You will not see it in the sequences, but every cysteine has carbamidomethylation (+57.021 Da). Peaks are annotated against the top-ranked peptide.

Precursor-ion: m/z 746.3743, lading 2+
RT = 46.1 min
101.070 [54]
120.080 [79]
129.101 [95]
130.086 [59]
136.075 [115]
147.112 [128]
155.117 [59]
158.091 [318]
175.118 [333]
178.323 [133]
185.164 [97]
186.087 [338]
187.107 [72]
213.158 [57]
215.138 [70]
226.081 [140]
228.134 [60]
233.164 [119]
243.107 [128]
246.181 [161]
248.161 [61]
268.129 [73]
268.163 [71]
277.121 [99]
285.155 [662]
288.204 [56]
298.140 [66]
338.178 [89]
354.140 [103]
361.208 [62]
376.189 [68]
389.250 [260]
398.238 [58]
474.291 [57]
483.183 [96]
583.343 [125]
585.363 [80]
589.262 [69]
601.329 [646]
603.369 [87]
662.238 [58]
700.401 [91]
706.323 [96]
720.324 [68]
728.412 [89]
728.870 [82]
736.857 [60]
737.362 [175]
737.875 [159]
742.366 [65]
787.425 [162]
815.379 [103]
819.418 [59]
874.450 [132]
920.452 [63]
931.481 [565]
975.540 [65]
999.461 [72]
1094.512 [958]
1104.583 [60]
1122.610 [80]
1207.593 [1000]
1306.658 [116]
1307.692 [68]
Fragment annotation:
  175.118 y1
  288.204 y2
  389.250 y3
  601.329 y5
  700.401 y6
  787.425 y7
  931.481 y9
  1094.512 y10
  1207.593 y11
  1306.658 y12
  186.087 b2
  285.155 b3
  398.238 b4
  268.129 b3-17
  158.091 a2
  737.362 precursor-18(2+)
  185.164 VI-28 internal
  187.107 SV internal
  213.158 VI internal
  215.138 TL internal
  277.121 IM[Dioxidation] internal
  376.189 VIM[Dioxidation] internal
Peptide candidates: {"NAVIM[Dioxidation]GSSVPDTLR": "highly likely, 90%"}
Explained intensity: 63%
Order not fixed by the main ion series: N1-A2, G6-S7, P10-D11

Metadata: Taxon: Methanococcus maripaludis. Conditions of this sample: material: Strep-Tactin affinity-purified protein complexes. Proteins were proteolysed with trypsin. Instrument used: Orbitrap Fusion Lumos.